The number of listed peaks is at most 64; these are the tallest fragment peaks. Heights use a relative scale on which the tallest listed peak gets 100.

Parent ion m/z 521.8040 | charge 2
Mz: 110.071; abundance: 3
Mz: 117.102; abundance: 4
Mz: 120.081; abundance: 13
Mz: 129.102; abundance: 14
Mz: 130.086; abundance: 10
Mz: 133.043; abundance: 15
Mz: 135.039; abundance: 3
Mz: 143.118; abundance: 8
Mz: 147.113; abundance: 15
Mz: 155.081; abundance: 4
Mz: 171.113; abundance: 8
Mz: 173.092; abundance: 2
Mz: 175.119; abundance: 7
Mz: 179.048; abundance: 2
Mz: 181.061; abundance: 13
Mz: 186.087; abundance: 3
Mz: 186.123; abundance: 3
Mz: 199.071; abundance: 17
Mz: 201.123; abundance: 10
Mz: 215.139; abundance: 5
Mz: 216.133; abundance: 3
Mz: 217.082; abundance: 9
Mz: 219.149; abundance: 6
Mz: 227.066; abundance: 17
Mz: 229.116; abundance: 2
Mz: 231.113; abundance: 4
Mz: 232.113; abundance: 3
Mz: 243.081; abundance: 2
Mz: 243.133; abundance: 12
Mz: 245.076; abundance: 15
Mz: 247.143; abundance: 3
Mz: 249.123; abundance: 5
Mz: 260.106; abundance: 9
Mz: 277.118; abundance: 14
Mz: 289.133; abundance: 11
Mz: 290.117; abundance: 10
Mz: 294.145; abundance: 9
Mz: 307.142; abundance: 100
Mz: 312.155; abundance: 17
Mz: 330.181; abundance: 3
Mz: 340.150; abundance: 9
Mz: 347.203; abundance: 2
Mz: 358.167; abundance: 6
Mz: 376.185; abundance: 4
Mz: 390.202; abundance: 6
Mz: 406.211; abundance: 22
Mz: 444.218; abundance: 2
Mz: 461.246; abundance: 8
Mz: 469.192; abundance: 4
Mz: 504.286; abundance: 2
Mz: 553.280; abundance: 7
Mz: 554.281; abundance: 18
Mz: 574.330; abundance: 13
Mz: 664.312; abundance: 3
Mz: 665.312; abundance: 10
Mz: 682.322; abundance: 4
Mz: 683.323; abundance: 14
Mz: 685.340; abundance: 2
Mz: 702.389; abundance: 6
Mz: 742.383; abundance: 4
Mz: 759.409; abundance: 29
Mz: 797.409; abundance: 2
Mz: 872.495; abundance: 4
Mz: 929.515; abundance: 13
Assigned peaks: 143.118 -> a2 | 171.113 -> b2 | 175.119 -> y1 | 330.181 -> y3-17 | 347.203 -> y3 | 444.218 -> y4-17 | 461.246 -> y4 | 574.330 -> y5 | 702.389 -> y6 | 742.383 -> y7-17 | 759.409 -> y7 | 872.495 -> y8 | 929.515 -> y9
Peptide candidates:
  LGLGQLNTAR (prob. 0.99)
Modifications: none
Elemental formula: C44H79N15O14
Theoretical neutral mass: 1041.5931 Da
Bonds covered: 8 of 9
Residues the ladder does not order: T8-A9

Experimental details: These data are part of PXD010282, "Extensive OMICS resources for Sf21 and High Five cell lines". The study's record names Spodoptera frugiperda and Trichoplusia ni. Sample details: strain: Sf21; material: cells; extract: tryptic peptides, high pH reversed-phase prefractionated; method: MaxQuant Andromeda peak list, HCD FTMS. Peptides were produced with trypsin as the protease. Note that fragments of known charge are reported as if singly charged.